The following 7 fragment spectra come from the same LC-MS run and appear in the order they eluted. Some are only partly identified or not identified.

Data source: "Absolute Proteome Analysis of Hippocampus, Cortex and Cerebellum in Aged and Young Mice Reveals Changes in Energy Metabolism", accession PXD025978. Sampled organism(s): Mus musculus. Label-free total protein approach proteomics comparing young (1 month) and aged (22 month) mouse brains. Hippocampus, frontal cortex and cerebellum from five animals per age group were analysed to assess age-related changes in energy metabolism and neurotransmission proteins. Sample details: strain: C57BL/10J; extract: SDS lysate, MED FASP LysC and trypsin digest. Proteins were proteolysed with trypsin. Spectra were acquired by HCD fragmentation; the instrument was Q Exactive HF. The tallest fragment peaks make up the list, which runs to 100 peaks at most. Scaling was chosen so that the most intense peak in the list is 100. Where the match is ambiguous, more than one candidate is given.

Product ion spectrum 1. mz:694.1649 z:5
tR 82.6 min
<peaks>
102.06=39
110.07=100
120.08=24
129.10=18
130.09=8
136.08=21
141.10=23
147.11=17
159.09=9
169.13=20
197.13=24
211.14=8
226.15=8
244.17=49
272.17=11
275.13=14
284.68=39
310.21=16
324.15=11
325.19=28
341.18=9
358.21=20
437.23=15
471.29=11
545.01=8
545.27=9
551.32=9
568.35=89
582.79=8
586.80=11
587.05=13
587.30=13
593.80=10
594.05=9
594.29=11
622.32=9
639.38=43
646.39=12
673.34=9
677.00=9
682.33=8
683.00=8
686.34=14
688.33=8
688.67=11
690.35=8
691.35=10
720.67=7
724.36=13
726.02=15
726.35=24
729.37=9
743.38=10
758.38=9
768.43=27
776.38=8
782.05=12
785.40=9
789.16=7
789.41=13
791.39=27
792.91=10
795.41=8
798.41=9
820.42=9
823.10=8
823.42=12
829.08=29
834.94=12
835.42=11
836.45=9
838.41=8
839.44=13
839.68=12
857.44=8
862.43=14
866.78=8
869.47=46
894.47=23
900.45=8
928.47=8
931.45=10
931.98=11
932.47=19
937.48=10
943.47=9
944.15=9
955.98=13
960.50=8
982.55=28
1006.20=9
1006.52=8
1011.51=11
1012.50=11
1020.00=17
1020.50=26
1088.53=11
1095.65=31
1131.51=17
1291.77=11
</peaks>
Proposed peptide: IWHH(+15.99)TFYNELRVAPEEHPVLLTEAPLNPK
Posterior probability: 0.45
Close rivals: IWHHTFYNELRVAP(+15.99)EEHPVLLTEAPLNPK, 0.10; IW(+15.99)HHTFYNELRVAPEEHPVLLTEAPLNPK, 0.10; another sequence or form, 0.35
Neutral mass: 3465.788 Da
Fragment assignments (best match):
immonium H: 110.07
y5: 568.35
y2: 244.17
y8: 869.47
y6: 639.38
immonium E: 102.06
y5 2+: 284.68
y10: 1095.65
b20 3+: 829.08
internal PLN: 325.19
y9: 982.55
y7: 768.43
b19 3+: 791.39
b16 2+ iso1: 1020.50
b17 3+ iso1: 726.35
internal PV: 197.13
immonium F: 120.08
immonium Y: 136.08
y3: 358.21
internal PV-CO: 169.13
y1-H2O: 129.10
y1: 147.11
b16 2+: 1020.00
internal PVL: 310.21
b17 3+: 726.02
b3: 437.23
y15-H2O 2+: 834.94
y12 2+: 646.39
internal WH: 324.15
b14 3+: 594.29
a2: 272.17
b17 2+: 1088.53
y12: 1291.77
y4: 471.29
y3-NH3: 341.18
y5-NH3: 551.32
b23 3+: 943.47
b12-NH3 2+: 798.41
b18 3+: 758.38
immonium W: 159.09
y2-H2O: 226.15
b21 3+: 866.78
internal PL: 211.14
b22 3+: 900.45
b6: 838.41
y1-NH3: 130.09

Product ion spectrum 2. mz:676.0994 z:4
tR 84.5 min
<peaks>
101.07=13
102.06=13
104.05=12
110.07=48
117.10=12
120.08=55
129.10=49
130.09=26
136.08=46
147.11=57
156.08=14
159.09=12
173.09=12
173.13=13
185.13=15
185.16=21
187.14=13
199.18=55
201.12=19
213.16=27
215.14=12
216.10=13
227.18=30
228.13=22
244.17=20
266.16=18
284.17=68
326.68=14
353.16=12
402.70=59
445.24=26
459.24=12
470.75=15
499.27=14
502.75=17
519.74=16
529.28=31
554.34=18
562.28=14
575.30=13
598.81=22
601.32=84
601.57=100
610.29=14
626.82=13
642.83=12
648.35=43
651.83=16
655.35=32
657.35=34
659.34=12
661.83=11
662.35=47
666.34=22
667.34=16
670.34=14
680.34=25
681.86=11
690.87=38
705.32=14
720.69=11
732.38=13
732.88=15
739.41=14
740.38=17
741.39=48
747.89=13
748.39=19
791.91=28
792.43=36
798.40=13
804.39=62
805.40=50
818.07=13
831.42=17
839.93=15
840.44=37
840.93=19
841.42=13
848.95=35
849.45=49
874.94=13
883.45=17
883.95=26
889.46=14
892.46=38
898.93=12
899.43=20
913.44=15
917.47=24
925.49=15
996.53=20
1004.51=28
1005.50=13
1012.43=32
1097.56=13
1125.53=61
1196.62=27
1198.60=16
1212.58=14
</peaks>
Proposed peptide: VQRAVCM(+15.99)LSNTTAIAEAWARLDHK at M+1
Posterior probability: 0.99
Calculated monoisotopic mass: 2699.3636 Da
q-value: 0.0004
Neutral mass: 2700.368 Da (M+1 peak)
Fragment assignments:
y2: 284.17
b7: 804.39
b7 2+: 402.70
y1: 147.11
y1-H2O: 129.10
y15 2+ iso1: 849.45
immonium H: 110.07
y13 2+: 741.39
y16 2+: 892.46
y12 2+: 690.87
y15-NH3 2+: 840.44
y15 2+: 848.95
b6: 657.35
y11 2+: 655.35
y14 2+: 791.91
b9: 1004.51
y10: 1196.62
y1-NH3: 130.09
y16-NH3 2+: 883.95
b8: 917.47
b2: 228.13
y10 2+: 598.81
y8: 996.53
y2-H2O: 266.16
b5: 554.34
b9 2+: 502.75
b7-CH4SO: 740.38
y16-H2O 2+: 883.45
b12-H2O 2+: 651.83
y13-NH3 2+: 732.88
y7: 925.49
y15-H2O 2+: 839.93
y6: 739.41
b11 2+: 610.29
immonium Q: 101.07
y13-H2O 2+: 732.38
immonium E: 102.06
immonium M: 104.05
b8 2+: 459.24
immonium W: 159.09
y12-H2O 2+: 681.86

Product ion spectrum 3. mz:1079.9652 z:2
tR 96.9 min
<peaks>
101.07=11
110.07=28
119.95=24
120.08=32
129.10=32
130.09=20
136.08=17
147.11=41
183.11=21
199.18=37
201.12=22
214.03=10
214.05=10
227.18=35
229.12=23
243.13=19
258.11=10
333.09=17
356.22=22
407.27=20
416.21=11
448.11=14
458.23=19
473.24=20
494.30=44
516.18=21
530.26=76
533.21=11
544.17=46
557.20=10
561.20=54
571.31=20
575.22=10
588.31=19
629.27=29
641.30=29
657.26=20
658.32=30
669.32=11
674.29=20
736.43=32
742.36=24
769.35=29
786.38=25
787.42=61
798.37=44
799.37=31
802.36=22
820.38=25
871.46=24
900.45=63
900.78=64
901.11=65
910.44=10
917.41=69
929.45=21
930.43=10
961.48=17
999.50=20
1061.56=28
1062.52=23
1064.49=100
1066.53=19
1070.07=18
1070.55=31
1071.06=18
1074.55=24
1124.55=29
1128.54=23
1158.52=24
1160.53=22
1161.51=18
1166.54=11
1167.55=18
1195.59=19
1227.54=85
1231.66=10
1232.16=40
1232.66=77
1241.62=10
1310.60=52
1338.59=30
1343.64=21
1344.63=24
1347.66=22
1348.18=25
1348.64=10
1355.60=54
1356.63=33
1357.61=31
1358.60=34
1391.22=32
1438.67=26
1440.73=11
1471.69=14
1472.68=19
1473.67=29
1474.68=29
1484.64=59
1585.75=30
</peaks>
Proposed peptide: IDCDNLEQYFMQQGGGPDK at M+1
Posterior probability: 0.99
Calculated monoisotopic mass: 2156.9143 Da
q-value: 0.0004
Neutral mass: 2157.916 Da (M+1 peak)
Fragment assignments:
y10: 1064.49
y11: 1227.54
y6: 530.26
y9: 917.41
y13: 1484.64
y12: 1355.60
b5: 561.20
b5-NH3: 544.17
y1: 147.11
y1-H2O: 129.10
immonium F: 120.08
y14 2+: 799.37
y7: 658.32
y12-NH3: 1338.59
y8-NH3: 769.35
y7-NH3: 641.30
y8: 786.38
b2: 229.12
a2: 201.12
b6: 674.29
b6-NH3: 657.26
y5: 473.24
y1-NH3: 130.09
immonium Y: 136.08
internal CDN: 333.09
internal DCDN: 448.11
immonium Q: 101.07
a5: 533.21
y4: 416.21

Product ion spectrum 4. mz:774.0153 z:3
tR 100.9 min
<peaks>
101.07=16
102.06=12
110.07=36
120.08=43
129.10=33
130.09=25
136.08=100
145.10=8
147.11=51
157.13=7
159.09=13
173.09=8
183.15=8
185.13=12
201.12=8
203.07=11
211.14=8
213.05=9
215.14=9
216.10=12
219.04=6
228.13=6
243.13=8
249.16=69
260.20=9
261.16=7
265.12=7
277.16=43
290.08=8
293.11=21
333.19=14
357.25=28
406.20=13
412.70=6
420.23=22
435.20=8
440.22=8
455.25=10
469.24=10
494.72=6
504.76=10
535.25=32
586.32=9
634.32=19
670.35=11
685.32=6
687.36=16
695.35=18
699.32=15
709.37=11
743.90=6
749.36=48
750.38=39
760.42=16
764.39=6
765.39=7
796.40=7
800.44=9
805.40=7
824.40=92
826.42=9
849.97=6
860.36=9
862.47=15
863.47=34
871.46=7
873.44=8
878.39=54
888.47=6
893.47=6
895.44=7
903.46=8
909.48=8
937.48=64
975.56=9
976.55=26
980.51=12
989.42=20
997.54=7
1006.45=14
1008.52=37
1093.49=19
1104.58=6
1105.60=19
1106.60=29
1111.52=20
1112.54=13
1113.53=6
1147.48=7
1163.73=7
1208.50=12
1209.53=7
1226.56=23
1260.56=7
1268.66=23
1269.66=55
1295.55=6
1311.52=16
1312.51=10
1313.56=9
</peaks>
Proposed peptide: DYRFLELACDSQEDVDSWK at M+1
Posterior probability: 0.99
Calculated monoisotopic mass: 2318.0161 Da
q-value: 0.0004
Neutral mass: 2319.024 Da (M+1 peak)
Fragment assignments:
immonium Y: 136.08
b6: 824.40
b7: 937.48
y7: 878.39
y1: 147.11
immonium F: 120.08
b8: 1008.52
y1-H2O: 129.10
y4: 535.25
y1-NH3: 130.09
b10: 1226.56
y3: 420.23
b9: 1111.52
y8-NH3: 989.42
y5: 634.32
y9: 1093.49
b5: 695.35
y11: 1311.52
immonium Q: 101.07
y2: 333.19
y8: 1006.45
immonium W: 159.09
y10: 1208.50
internal LA: 185.13
internal SQ: 216.10
immonium E: 102.06
internal DS: 203.07
b7 2+: 469.24
b8 2+: 504.76
internal LE-CO: 215.14
b3: 435.20
internal LE: 243.13
internal ACD: 290.08
a7: 909.48
a6: 796.40
internal LA-CO: 157.13
b10-NH3: 1209.53
internal FL: 261.16
y8-H2O 2+: 494.72
internal CD: 219.04
b6 2+: 412.70

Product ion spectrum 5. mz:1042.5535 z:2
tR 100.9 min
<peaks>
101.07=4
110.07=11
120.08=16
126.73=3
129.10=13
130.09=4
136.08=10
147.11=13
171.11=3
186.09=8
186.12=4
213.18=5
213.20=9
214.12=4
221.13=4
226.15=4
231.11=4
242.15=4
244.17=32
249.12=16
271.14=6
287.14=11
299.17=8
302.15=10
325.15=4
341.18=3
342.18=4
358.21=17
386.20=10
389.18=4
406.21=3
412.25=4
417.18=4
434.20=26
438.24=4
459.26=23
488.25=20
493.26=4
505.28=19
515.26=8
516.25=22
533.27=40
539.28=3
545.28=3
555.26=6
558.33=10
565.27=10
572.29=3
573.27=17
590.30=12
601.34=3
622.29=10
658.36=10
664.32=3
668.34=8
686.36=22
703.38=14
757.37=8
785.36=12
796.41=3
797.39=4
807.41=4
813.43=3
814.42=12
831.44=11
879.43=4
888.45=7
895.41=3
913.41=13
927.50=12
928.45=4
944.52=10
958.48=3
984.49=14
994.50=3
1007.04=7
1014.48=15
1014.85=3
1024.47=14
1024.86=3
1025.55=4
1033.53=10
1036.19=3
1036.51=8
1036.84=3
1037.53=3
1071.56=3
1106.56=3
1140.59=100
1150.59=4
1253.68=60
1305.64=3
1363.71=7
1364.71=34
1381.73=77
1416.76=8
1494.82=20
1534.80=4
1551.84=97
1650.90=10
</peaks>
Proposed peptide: FTANVGIQIVGD(-18.01)DLTVTNPK
Posterior probability: 0.35
Close rivals: FTANVGIQIVGDD(-18.01)LTVTNPK, 0.35; FTANVGIQIVGDDLT(-18.01)VTNPK, 0.20
Neutral mass: 2083.092 Da
Fragment assignments (best match):
y11: 1140.59
y15: 1551.84
y13: 1381.73
y12: 1253.68
b5: 533.27
y13-NH3: 1364.71
y2: 244.17
b4: 434.20
y4: 459.26
b5-NH3: 516.25
b7-NH3: 686.36
y14: 1494.82
a5: 505.28
b6-NH3: 573.27
y3: 358.21
immonium F: 120.08
b2: 249.12
y9: 984.49
b7: 703.38
y1-H2O: 129.10
y1: 147.11
b6: 590.30
b8-NH3: 814.42
b9-NH3: 927.50
internal TAN: 287.14
b8: 831.44
y5: 558.33
b3-H2O: 302.15
y16: 1650.90
b9: 944.52
internal TANV: 386.20
internal AN: 186.09
internal GIQ: 299.17
b5-H2O: 515.26
y13-H2O: 1363.71
internal NVG: 271.14
b4-NH3: 417.18
b2-H2O: 231.11
y15-NH3: 1534.80
internal GIQI: 412.25
internal NV-CO: 186.12
internal NV: 214.12
internal IQ: 242.15
immonium Q: 101.07
y1-NH3: 130.09
y2-H2O: 226.15
a2: 221.13
y3-NH3: 341.18
b6-H2O: 572.29
a4: 406.21
b8-H2O: 813.43
internal GI: 171.11

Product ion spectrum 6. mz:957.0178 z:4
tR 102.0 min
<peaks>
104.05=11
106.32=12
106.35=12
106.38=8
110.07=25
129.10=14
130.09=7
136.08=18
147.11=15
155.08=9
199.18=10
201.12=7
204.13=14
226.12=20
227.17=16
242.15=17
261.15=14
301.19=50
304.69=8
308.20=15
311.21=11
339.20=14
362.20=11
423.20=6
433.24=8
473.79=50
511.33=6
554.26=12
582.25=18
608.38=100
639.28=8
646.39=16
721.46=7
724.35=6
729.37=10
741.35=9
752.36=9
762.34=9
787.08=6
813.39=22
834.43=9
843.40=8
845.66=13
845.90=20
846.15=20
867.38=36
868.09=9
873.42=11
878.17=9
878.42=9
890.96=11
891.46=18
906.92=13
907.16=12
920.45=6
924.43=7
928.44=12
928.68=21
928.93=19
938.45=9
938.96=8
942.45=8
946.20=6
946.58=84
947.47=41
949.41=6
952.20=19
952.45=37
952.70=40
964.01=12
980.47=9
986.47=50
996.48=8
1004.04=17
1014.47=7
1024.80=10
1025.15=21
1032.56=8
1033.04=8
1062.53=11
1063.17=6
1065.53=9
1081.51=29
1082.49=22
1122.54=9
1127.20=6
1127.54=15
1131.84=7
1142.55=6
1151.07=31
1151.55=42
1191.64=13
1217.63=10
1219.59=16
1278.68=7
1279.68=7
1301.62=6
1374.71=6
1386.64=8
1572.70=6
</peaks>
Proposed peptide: LQMEQQQQLQQRQILLGPNTGLSGGMPGALPPLPGK at M+1
Posterior probability: 0.70
Close rivals: LQMEQQQQLQQRQILLGPN(+0.98)TGLSGGMPGALPPLPGK, 0.15
Neutral mass: 3824.042 Da (M+1 peak)
Fragment assignments (best match):
y6: 608.38
y10: 946.58
a8: 986.47
y3: 301.19
y10 2+: 473.79
internal PGA: 226.12
b14 2+ iso1: 891.46
b2: 242.15
b16 2+: 1004.04
internal LPP: 308.20
y1: 147.11
internal PGAL: 339.20
y1-H2O: 129.10
y2: 204.13
immonium M: 104.05
b14 2+: 890.96
b13 2+: 834.43
y6 2+: 304.69
b17 2+: 1032.56
y14 iso1: 1279.68
y14: 1278.68
y1-NH3: 130.09
y7: 721.46
b8: 1014.47
y5: 511.33

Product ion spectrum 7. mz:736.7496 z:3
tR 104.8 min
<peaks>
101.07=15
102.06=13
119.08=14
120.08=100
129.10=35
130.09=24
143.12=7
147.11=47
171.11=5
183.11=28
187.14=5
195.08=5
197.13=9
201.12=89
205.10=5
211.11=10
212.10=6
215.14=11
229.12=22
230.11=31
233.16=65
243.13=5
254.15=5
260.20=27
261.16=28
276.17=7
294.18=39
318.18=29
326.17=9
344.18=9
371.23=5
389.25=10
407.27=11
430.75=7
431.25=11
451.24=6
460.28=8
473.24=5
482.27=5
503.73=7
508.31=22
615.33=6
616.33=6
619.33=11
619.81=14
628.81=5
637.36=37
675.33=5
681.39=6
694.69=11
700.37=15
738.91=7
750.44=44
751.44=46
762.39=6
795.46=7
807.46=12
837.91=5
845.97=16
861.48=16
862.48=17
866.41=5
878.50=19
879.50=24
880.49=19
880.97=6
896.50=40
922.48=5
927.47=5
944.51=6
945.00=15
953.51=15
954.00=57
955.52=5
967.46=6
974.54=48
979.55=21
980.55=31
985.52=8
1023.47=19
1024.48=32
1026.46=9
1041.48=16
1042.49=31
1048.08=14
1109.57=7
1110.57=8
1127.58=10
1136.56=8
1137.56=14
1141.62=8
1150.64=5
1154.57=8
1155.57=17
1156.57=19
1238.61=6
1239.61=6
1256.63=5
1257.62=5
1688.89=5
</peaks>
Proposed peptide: IFGVTTLDIVRAN(+0.98)TFVAELK
Posterior probability: 0.98
Calculated monoisotopic mass: 2207.2202 Da
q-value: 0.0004
Neutral mass: 2207.227 Da
Fragment assignments:
immonium F: 120.08
a2: 233.16
y18 2+: 974.54
y1: 147.11
y16 2+: 896.50
y1-H2O: 129.10
b3: 318.18
b2: 261.16
y2: 260.20
y1-NH3: 130.09
y15 2+: 845.97
y19 2+: 1048.08
immonium E: 102.06
y7: 807.46
y4: 460.28
y14 2+: 795.46
y13 2+: 738.91
y12 2+: 681.39
y3-H2O: 371.23
y8: 922.48